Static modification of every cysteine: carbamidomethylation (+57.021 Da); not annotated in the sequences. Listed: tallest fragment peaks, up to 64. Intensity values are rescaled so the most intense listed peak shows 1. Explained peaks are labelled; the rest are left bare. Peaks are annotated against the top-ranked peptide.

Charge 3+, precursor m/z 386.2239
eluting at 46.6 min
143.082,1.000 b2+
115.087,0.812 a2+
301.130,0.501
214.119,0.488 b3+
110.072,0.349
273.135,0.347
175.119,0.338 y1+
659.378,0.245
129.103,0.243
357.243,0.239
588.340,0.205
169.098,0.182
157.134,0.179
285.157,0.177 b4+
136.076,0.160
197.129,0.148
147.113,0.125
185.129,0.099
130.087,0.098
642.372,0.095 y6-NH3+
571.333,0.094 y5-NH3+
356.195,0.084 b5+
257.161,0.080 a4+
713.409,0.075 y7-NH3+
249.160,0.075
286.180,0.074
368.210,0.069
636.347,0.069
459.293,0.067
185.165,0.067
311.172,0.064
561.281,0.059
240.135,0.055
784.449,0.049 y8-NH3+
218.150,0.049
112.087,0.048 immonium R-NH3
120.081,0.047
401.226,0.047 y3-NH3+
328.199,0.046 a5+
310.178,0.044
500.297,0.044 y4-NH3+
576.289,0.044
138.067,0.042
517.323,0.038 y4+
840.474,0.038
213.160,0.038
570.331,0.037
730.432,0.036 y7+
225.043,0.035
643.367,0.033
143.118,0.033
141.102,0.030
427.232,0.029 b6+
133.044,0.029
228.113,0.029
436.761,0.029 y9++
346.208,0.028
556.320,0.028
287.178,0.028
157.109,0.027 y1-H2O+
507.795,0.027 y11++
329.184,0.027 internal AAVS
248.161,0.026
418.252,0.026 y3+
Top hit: AAAAAAAAAVSRR (confident, 99%)
Formula: C47H85N19O15 | Precursor mass error: +2.3 ppm | Matched intensity: 46% | Neutral mass: 1155.650 Da | Residues the ladder does not order: S11-R12

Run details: Sampled organism(s): Homo sapiens. Experimental condition: strain: HEK293T; material: cells; method: Q Exactive, data-dependent MS/MS. Digest: trypsin. Fragmentation = HCD.